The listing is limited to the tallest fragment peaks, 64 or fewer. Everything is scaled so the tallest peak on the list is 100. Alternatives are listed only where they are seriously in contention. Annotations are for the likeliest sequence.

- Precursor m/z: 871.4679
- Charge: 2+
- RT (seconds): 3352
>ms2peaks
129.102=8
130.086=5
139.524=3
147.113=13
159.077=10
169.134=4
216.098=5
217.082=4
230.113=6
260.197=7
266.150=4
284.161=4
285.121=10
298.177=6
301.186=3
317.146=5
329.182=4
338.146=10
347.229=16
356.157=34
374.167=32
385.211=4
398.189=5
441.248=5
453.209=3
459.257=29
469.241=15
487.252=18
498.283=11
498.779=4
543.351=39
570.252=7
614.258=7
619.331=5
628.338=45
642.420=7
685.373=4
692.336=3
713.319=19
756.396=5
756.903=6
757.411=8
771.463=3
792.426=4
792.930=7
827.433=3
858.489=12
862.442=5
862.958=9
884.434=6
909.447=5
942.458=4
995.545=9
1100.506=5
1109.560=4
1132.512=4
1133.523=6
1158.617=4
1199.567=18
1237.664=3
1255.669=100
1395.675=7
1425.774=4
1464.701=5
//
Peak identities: [(147.113, "y1 +K"), (260.197, "y2 +L"), (347.229, "y3 +S"), (543.351, "y5 +PV"), (642.420, "y6 +V"), (771.463, "y7 +E"), (858.489, "y8 +S"), (995.545, "y9 +H"), (498.283, "y9^2"), (1158.617, "y10 +Y"), (1255.669, "y11 +P"), (628.338, "y11^2"), (1425.774, "y13 +GI"), (756.903, "y14^2 +S"), (792.426, "y15^2 +A"), (159.077, "b2 +SA"), (230.113, "b3 +A"), (317.146, "b4 +S"), (374.167, "b5 +G"), (487.252, "b6 +I"), (884.434, "b9 +PYH"), (1100.506, "b11 +SE"), (1199.567, "b12 +V"), (129.102, "y1-18"), (130.086, "y1-17"), (1237.664, "y11-18"), (619.331, "y11-18^2"), (356.157, "b5-18"), (469.241, "b6-18"), (1464.701, "b15-18"), (459.257, "a6"), (216.098, "int(ASG)"), (217.082, "int(SE)"), (266.150, "int(PVS-18)"), (284.161, "int(PVS)"), (329.182, "int(ASGI)"), (453.209, "int(HSEV)"), (614.258, "int(PYHSE)"), (757.411, "y14^2 13C")]
Candidate: SAASGIPYHSEVPVSLK (prob. 99%)
PTMs: none; Share of listed intensity explained: 78%; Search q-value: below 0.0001; From protein: Spectrin beta chain, non-erythrocytic 1 (Sptbn1, Q62261); Precursor neutral mass: 1740.921 Da

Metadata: Derived from Mus musculus. Recorded for this sample: material: brain tryptic digest; dose: 100 ng peptide injected. Proteins were digested with trypsin. Instrument and fragmentation method: Q Exactive, HCD.